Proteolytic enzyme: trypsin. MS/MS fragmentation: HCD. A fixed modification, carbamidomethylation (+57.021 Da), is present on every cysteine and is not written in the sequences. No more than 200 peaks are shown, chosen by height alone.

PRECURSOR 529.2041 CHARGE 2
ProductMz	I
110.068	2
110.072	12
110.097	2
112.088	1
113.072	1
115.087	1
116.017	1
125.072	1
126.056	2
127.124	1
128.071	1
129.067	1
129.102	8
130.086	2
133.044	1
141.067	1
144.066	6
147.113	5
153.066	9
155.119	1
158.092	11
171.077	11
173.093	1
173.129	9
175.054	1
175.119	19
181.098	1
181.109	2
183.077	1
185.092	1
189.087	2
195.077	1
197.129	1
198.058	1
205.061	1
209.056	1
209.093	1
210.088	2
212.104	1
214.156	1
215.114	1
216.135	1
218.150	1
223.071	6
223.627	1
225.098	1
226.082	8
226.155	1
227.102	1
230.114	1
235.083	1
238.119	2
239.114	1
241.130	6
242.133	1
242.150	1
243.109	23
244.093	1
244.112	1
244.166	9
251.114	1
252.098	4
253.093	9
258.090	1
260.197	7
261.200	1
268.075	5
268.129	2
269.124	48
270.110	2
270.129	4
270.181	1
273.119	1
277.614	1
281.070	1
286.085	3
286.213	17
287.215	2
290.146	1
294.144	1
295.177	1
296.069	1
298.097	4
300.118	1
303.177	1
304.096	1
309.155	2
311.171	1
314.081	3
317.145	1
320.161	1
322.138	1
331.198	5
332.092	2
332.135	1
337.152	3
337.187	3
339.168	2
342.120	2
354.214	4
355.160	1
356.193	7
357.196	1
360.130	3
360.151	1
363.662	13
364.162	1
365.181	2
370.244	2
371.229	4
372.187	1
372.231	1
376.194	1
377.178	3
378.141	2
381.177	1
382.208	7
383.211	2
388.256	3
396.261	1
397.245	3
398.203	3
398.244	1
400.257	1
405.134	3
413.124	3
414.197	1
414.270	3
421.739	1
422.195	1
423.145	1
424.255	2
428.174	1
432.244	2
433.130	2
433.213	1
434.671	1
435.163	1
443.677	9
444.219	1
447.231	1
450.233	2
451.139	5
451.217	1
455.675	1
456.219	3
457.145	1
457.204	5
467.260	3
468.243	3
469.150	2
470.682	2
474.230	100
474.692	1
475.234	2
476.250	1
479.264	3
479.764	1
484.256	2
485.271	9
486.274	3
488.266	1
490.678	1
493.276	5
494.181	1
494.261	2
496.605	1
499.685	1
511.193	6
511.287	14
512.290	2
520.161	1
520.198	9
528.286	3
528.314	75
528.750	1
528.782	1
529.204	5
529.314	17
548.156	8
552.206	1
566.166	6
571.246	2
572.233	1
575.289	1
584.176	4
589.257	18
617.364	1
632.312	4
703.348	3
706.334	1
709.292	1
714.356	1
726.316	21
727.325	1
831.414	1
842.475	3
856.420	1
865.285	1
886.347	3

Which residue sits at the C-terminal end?
That is arginine (R).

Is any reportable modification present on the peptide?
Yes, the peptide bears acetylation on the N-terminus.

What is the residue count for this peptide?
Peptide length = 8 residues.

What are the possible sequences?
(ac)-ECHDPSDR
Est. probability: 0.99

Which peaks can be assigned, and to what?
[(110.07, "imm H"), (112.09, "imm R-NH3"), (133.04, "imm C(cam)"), (144.07, "a1"), (158.09, "y1-NH3"), (175.12, "y1"), (185.09, "internal PS"), (225.10, "internal HD-CO"), (253.09, "internal HD"), (273.12, "y2-NH3"), (290.15, "y2"), (298.10, "internal CH"), (300.12, "internal DPS"), (304.10, "a2"), (314.08, "b2-H2O"), (332.09, "b2"), (360.15, "y3-NH3"), (363.66, "y6 2+"), (364.16, "y6 2+ 13C"), (377.18, "y3"), (413.12, "internal CHD"), (434.67, "y7-H2O 2+"), (435.16, "y7-NH3 2+"), (443.68, "y7 2+"), (451.14, "b3-H2O"), (456.22, "y4-H2O"), (457.20, "y4-NH3"), (469.15, "b3"), (474.23, "y4"), (475.23, "y4 13C"), (520.20, "precursor-H2O 2+"), (529.20, "precursor 2+"), (566.17, "b4-H2O"), (571.25, "y5-H2O"), (572.23, "y5-NH3"), (584.18, "b4"), (589.26, "y5"), (709.29, "y6-NH3"), (726.32, "y6"), (727.33, "y6 13C"), (865.29, "b7-H2O"), (886.35, "y7")]

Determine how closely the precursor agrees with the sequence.
Against the calculated m/z of 529.2038, the error is +0.5 ppm.

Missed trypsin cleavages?
Count: 0.

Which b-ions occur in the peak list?
b2, b3 and b4.